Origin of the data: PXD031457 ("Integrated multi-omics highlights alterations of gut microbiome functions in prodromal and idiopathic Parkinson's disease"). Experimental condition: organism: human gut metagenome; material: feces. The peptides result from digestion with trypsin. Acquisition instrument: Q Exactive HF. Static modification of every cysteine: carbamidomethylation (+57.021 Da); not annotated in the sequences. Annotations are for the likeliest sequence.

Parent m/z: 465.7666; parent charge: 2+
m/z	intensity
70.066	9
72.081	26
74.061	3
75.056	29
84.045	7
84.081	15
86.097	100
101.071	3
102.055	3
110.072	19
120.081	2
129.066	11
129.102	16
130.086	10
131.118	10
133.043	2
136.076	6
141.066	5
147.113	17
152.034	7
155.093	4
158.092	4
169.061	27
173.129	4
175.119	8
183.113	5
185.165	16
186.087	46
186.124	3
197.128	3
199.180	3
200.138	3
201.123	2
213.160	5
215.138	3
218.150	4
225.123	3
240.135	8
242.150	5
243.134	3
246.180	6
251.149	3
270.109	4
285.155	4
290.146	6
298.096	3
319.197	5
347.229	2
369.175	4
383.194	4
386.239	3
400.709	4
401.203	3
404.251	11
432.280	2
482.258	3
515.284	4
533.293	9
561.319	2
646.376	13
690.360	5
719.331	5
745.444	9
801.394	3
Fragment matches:
147.113 → y1 +K
246.180 → y2 +V
347.229 → y3 +T
404.251 → y4 +G
533.293 → y5 +E
646.376 → y6 +L
745.444 → y7 +V
186.087 → b2 +GQ
285.155 → b3 +V
129.102 → y1-18
130.086 → y1-17
386.239 → y4-18
515.284 → y5-18
169.061 → b2-17
158.092 → a2
173.129 → internal-TV-28
183.113 → internal-TV-18
185.165 → internal-VL-28
201.123 → internal-TV
213.160 → internal-VL
215.138 → internal-LE-28
225.123 → internal-LE-18
243.134 → internal-LE
401.203 → internal-LEGT
72.081 → Imm-V
74.061 → Imm-T
84.045 → Imm-E-18
84.081 → Imm-K-17
86.097 → Imm-L/I
101.071 → Imm-Q
102.055 → Imm-E
Proposed peptides:
1. GQVLEGTVK [high]
Modifications: none
Explained intensity: 66%
Bonds covered: 7 of 8
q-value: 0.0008